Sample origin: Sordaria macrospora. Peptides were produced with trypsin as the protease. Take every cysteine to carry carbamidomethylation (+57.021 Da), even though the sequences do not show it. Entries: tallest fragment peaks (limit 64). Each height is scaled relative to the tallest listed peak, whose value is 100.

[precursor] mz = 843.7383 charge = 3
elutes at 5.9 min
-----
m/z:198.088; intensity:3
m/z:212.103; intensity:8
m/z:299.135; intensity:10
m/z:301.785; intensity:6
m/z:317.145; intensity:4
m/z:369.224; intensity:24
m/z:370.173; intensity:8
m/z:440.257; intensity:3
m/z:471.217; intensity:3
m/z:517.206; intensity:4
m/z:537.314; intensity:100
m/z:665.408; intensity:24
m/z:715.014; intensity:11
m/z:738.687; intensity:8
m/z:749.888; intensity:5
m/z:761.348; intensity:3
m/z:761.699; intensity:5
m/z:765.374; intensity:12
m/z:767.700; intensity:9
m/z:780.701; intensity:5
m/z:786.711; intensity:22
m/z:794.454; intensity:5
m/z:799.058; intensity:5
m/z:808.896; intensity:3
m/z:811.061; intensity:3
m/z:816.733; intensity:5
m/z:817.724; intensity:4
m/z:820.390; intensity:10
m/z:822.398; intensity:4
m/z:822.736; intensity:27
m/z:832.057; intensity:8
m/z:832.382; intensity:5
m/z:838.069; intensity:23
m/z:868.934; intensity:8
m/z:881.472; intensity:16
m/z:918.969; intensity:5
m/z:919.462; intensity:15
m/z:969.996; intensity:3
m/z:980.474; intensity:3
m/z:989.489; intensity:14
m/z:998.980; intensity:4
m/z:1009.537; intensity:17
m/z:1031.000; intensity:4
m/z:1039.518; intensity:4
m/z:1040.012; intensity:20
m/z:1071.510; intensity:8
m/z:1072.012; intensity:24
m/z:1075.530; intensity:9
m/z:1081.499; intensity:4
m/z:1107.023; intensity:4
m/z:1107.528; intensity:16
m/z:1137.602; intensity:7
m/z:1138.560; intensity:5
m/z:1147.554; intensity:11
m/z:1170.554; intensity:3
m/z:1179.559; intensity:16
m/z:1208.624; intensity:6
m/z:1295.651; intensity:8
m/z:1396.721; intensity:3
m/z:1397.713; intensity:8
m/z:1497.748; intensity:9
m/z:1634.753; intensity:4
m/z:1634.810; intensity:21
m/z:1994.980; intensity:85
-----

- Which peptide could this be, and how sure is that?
  ATGSAM(ox)GTTTHTTSAQQSEKPAPPR
Probability correct: 0.99

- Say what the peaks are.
  m/z 212.103: b(3)-H2O
m/z 299.135: b(4)-H2O
m/z 317.145: b(4)
m/z 369.224: y(3)
m/z 370.173: b(5)-H2O
m/z 440.257: y(4)
m/z 471.217: b(6)-CH4SO
m/z 517.206: b(6)-H2O
m/z 537.314: y(5)
m/z 665.408: y(6)
m/z 794.454: y(7)
m/z 808.896: y(15)-H2O 2+
m/z 822.398: prec-CH4SO 3+
m/z 838.069: prec-NH3 3+
m/z 881.472: y(8)
m/z 918.969: y(17) 2+
m/z 989.489: y(19)-NH3 2+
m/z 1009.537: y(9)
m/z 1039.518: y(20)-CH4SO 2+
m/z 1071.510: y(20) 2+
m/z 1107.023: y(21) 2+
m/z 1137.602: y(10)
m/z 1170.554: y(23)-NH3 2+
m/z 1208.624: y(11)
m/z 1295.651: y(12)
m/z 1396.721: y(13)
m/z 1497.748: y(14)
m/z 1634.810: y(15)
m/z 1994.980: y(19)

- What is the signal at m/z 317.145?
  mz=317.145; ion=b(4); description=the first 4 residues (ATGS), charge 1+

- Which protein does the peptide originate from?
  L-lactate dehydrogenase (cytochrome) (SMACR_00310, A0A8S9A964), residues 100 to 124.

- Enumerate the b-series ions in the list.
  b4.

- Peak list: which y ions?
  y3, y4, y5, y6, y7, y8, y9, y10, y11, y12, y13, y14, y15, y17, y19, y20 and y21.